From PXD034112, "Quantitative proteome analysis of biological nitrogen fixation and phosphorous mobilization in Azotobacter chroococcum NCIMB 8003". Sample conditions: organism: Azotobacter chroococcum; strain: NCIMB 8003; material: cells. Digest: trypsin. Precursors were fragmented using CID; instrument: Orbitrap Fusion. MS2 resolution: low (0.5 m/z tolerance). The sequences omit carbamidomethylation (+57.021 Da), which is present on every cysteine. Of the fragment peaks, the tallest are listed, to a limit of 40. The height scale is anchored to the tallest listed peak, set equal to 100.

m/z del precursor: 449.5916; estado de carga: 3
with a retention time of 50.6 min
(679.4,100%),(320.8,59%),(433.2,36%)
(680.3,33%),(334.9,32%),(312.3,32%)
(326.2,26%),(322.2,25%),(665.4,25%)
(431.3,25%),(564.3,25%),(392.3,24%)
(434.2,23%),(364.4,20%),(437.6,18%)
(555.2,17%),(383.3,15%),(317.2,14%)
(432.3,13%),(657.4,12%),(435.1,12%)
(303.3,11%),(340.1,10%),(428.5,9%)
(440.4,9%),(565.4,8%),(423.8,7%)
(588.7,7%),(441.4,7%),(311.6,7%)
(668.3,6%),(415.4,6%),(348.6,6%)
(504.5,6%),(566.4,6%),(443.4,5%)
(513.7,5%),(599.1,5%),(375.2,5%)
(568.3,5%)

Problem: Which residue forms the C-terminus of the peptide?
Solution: Arginine (R).

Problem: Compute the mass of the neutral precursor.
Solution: Take the m/z, subtract 1.00728, multiply what remains by 3, and you get 1345.753 Da.

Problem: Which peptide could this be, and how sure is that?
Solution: QKLNAIDLEFR
Posterior probability: 0.98
Other possibilities: none found

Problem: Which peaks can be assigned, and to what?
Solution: y5 (679.4) | y5 13C (680.3) | b6^2 (334.9) | y2 (322.2) | y4 (564.3) | b7^2 (392.3) | b5 (555.2) | b7-18^2 (383.3) | y5^2 (340.1) | y4 13C (565.4) | b6 (668.3)

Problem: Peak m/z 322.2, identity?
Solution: The m/z 322.2 peak is y2, meaning the last 2 residues (FR), charge 1+.

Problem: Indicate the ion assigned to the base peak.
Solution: That's y5 at m/z 679.4, in other words the last 5 residues (DLEFR), charge 1+.

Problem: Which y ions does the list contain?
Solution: y2, y4 and y5.

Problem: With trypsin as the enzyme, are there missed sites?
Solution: After K2; 1 in total.